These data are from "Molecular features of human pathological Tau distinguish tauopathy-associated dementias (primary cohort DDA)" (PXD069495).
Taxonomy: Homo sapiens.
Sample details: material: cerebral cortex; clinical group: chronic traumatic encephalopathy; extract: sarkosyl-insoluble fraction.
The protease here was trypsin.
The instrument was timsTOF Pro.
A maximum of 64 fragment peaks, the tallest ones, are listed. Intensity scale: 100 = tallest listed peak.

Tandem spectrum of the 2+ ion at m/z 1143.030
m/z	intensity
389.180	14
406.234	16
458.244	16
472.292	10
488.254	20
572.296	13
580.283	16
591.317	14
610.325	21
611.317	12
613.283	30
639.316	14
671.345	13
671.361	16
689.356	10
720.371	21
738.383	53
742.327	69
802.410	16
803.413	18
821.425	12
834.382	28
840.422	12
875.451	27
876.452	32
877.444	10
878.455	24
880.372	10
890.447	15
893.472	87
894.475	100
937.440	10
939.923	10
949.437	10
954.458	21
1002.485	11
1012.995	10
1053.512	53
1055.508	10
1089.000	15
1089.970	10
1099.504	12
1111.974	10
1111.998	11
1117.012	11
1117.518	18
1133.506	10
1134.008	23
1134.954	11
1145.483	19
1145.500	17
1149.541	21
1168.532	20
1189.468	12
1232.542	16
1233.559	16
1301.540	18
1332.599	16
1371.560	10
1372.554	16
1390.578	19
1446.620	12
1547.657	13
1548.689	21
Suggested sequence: IQSYFVTDYDPTIEDSYTK
Match probability: 45%
Other possibilities: LQSYFVTDYDPTIEDSYTK (prob. 45%)
The sequence fits with Ile and with Leu.
Observed mass: 2284.045 Da
Labelled peaks, assuming the first: {"613.283": "y5", "742.327": "y6", "1053.512": "y9", "1168.532": "y10", "1446.620": "y12", "1547.657": "y13", "639.316": "b5", "738.383": "b6", "954.458": "b8", "1117.518": "b9", "1232.542": "b10", "720.371": "b6-H2O", "821.425": "b7-H2O", "937.440": "b8-NH3", "1099.504": "b9-H2O", "611.317": "a5", "1134.008": "prec-H2O++"}